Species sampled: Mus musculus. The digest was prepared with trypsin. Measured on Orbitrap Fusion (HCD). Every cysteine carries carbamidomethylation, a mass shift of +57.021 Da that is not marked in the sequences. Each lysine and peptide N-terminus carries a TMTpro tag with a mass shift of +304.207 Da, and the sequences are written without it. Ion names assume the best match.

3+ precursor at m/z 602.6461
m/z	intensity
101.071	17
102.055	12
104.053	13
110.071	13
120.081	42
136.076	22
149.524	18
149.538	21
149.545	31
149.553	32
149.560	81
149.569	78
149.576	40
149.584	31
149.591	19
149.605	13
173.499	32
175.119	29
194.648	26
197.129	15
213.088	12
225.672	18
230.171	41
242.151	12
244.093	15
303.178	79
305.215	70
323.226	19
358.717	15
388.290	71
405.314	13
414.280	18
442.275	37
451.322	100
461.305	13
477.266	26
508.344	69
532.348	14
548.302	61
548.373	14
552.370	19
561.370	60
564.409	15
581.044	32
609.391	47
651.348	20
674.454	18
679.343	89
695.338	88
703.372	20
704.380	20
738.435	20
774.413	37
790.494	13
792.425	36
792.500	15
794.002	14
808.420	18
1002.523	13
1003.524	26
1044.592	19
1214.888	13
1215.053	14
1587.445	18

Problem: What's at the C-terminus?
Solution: The residue is lysine (K).

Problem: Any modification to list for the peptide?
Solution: Yes. Modification list: oxidation on M6.

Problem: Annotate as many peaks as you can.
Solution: 451.322 -> y1, 508.344 -> y2, 609.391 -> y3, 738.435 -> y4, 477.266 -> b2, 548.302 -> b3, 679.343 -> b4, 792.425 -> b5, 774.413 -> b5-H2O, 651.348 -> a4, 102.055 -> imm(E), 104.053 -> imm(M), 305.215 -> tag ion

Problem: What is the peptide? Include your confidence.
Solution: GDAMIM[Oxidation]EETGK
Conf.: fairly confident
Next best: GDAM[Oxidation]IMEETGK, doubtful
The doubt is over which residue is modified.

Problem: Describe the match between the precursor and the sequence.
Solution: Taking 602.6471 as the calculated m/z, the error equals -1.7 ppm.

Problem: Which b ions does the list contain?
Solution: b2, b3, b4 and b5.

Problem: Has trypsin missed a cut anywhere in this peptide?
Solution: No, none.